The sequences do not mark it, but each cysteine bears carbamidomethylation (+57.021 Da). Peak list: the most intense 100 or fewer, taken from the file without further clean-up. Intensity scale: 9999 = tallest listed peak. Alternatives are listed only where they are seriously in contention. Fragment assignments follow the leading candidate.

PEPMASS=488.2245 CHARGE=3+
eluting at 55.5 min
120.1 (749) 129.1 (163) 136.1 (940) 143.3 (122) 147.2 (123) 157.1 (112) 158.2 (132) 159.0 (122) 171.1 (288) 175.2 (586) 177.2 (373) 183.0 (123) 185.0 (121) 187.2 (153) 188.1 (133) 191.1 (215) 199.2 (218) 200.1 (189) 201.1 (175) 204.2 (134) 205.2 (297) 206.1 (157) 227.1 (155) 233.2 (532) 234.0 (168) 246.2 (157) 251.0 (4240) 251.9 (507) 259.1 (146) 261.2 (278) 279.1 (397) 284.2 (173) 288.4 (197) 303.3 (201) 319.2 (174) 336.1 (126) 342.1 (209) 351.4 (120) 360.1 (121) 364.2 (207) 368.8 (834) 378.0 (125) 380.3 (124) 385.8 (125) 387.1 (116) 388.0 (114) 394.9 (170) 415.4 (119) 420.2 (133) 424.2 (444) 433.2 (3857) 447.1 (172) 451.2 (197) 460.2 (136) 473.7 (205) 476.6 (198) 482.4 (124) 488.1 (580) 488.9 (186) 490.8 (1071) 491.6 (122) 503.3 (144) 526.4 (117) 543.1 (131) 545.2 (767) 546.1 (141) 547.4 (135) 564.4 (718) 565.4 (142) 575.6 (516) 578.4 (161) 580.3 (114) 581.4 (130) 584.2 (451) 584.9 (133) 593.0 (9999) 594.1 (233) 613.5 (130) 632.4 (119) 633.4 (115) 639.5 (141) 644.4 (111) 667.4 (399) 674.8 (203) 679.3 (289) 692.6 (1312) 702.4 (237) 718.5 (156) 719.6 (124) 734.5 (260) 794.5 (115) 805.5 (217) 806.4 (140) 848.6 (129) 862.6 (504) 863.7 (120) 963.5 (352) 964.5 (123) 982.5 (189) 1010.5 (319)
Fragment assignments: 120.1: Imm-F, 136.1: Imm-Y, 175.2: y1, 251.0: a2, 261.2: b2-H2O, 279.1: b2, 364.2: b6(2+), 368.8: y5(2+), 433.2: y6(2+) or y3-H2O, 490.8: y7(2+), 564.4: y8(2+), 593.0: y9(2+)
Peptide call: DYGFDEREYLR (confident, 99%)
Modifications: none; Chemical formula: C65H91N17O22; Error: -0.5 ppm; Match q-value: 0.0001

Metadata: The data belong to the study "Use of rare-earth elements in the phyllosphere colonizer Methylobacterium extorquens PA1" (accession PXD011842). The analysed material came from Methylorubrum extorquens PA1. The sample: strain: PA1; material: bacterial cells; setting: in planta (Arabidopsis thaliana phyllosphere). The peptides come from proteins digested with trypsin. Recorded with HCD fragmentation (instrument: Orbitrap Fusion). Fragments were measured at unit resolution, so match them within 0.5 m/z.